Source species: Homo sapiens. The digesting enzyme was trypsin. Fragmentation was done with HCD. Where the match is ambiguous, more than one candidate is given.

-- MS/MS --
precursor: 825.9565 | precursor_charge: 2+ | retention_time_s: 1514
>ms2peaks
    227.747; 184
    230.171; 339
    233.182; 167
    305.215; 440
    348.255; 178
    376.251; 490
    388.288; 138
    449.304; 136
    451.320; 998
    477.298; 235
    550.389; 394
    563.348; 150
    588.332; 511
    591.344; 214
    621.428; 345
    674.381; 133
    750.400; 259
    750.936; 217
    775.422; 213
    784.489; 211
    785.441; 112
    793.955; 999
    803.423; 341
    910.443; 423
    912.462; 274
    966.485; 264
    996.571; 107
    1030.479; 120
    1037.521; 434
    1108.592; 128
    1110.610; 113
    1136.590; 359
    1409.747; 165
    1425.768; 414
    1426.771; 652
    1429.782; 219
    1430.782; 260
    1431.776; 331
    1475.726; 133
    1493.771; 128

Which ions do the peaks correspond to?
  451.320 y1
  550.389 y2
  621.428 y3
  784.489 y4
  376.251 b1
  477.298 b2
  591.344 b3
  1030.479 b6
  996.571 y6-CH4SO
  1110.610 y7-CH4SO
  674.381 b4-CH4SO
  803.423 b5-CH4SO
  966.485 b6-CH4SO
  1037.521 b7-CH4SO
  1136.590 b8-CH4SO
  348.255 a1
  449.304 a2
  563.348 a3
  793.955 precursor-CH4SO^2
  305.215 whole tag

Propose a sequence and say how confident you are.
(tmtpro)-ATNM(ox)EYAVK(tmtpro)
Confidence: 99%
Not ruled out: none

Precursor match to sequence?
Calculated m/z 825.9545 implies an error of +2.5 ppm.

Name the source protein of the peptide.
Ribosomal protein S6 kinase alpha-1 (RPS6KA1, Q15418), residues 439 to 447.